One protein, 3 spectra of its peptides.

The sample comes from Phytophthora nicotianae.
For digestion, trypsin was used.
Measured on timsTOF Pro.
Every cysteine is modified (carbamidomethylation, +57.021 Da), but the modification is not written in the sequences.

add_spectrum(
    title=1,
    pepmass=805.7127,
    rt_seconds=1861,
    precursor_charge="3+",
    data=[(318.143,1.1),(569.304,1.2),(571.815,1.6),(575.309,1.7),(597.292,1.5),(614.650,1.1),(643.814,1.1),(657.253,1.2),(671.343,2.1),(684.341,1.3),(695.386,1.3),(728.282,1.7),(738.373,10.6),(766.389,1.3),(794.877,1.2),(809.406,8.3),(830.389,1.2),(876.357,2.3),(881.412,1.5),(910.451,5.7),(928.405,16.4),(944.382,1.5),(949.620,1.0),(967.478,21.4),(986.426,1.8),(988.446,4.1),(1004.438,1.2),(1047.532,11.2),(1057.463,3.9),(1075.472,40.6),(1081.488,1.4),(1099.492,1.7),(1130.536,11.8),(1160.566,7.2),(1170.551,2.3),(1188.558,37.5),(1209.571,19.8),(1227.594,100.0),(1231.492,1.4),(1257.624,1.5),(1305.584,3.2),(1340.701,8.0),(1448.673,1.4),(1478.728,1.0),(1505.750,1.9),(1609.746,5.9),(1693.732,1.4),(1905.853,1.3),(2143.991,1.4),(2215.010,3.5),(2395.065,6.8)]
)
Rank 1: SIASTHSDEFLPYGTAYLDAEK (strong)
Fragment ions: y11 = 1227.59, b10 = 1075.47, b11 = 1188.56, y9 = 967.48, b9 = 928.41, y10 = 1130.54, y6 = 738.37, y7 = 809.41, a11 = 1160.57, y8 = 910.45, b10-H2O = 1057.46, y20 = 2215.01, b11-H2O = 1170.55, y5 = 575.31, y19 = 2143.99, b13 = 1448.67, b15-H2O++ = 794.88, b16-H2O++ = 830.39

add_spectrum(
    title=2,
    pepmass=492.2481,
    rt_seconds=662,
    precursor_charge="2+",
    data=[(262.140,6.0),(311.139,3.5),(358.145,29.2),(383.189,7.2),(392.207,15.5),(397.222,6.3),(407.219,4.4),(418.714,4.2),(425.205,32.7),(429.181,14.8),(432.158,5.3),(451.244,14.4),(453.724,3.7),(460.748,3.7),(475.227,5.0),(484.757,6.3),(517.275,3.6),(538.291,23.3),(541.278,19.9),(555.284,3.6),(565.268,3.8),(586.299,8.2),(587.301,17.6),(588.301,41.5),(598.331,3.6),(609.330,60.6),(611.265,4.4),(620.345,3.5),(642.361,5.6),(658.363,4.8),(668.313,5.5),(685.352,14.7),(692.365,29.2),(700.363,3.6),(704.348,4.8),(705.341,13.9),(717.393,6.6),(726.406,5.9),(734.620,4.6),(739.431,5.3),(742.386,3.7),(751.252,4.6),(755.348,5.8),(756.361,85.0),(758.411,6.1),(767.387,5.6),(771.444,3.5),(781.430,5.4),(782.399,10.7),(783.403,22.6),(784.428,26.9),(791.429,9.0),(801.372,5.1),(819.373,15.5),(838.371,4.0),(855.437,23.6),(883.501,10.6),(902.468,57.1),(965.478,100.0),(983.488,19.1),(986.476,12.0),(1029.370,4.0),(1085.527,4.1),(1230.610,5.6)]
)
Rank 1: QVM(ox)ALYDK (very strong)
Fragment ions: y6 = 756.36, y5 = 609.33, y3 = 425.21, y6-CH4SO = 692.37, b3-NH3 = 358.15, y7 = 855.44, y4 = 538.29, b5-H2O = 541.28, precursor = 983.49, b7-H2O = 819.37, b4-NH3 = 429.18, b6-NH3 = 705.34, y7-CH4SO = 791.43, y2 = 262.14, b6-CH4SO = 658.36, b6-H2O = 704.35

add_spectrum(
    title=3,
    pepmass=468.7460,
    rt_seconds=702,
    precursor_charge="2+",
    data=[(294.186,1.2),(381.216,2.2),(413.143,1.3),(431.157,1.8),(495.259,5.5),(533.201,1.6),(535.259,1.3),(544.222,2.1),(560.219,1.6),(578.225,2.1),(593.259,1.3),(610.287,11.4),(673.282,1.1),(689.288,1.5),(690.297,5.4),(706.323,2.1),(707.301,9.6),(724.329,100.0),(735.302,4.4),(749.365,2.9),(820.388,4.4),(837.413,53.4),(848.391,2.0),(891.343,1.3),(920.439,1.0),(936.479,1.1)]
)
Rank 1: VLNDNSFK (very strong)
Fragment ions: y6 = 724.33, y7 = 837.41, y5 = 610.29, y6-NH3 = 707.30, y4 = 495.26, y7-NH3 = 820.39, y3 = 381.22, y6-H2O = 706.32, int. NDNS = 431.16, y5-NH3 = 593.26, y2 = 294.19, precursor = 936.48

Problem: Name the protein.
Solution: 3-methyl-2-oxobutanoate hydroxymethyltransferase (AM587_10015201, W2HKY0).

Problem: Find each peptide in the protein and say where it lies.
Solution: VLNDNSFK (27-34), QVMALYDK (42-49), SIASTHSDEFLPYGTAYLDAEK (207-228).

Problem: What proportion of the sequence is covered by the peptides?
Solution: Coverage: 38 of 236 residues, 16%.